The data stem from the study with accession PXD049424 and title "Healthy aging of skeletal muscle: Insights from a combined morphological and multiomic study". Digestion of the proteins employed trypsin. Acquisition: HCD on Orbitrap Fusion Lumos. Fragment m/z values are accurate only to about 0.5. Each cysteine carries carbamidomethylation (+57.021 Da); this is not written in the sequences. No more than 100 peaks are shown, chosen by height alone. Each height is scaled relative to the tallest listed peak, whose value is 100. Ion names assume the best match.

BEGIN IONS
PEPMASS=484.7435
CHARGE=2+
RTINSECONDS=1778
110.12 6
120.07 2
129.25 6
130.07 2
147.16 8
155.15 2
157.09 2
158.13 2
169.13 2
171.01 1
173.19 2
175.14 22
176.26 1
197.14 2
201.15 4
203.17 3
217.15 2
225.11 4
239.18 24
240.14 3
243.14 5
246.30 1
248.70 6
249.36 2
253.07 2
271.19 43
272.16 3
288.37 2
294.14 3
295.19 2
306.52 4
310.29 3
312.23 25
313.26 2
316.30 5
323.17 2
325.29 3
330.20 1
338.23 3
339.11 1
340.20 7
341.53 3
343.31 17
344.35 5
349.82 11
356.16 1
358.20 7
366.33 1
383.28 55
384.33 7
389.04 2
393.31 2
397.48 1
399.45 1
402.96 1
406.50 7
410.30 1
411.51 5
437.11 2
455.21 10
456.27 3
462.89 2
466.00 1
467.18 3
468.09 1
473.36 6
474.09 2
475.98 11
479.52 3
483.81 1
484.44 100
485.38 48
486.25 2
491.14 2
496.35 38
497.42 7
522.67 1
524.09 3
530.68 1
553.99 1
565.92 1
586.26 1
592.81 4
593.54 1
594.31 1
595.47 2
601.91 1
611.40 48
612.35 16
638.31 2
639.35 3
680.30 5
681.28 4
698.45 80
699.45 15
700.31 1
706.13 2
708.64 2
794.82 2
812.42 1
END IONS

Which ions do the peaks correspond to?
mz,ion
175.14,y1
312.23,y2
383.28,y3
496.35,y4
611.40,y5
698.45,y6
349.82,y6^2
406.50,y7^2
271.19,b2
358.20,b3
473.36,b4
253.07,b2-18
340.20,b3-18
455.21,b4-18
639.35,b6-18
243.14,a2
475.98,parent-18^2
110.12,Imm-H
384.33,y3 iso1
456.27,b4-18 iso1
497.42,y4 iso1
612.35,y5 iso1
699.45,y6 iso1

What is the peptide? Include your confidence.
[Formyl]-ELSDIAHR [85%]

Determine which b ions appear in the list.
b2, b3 and b4.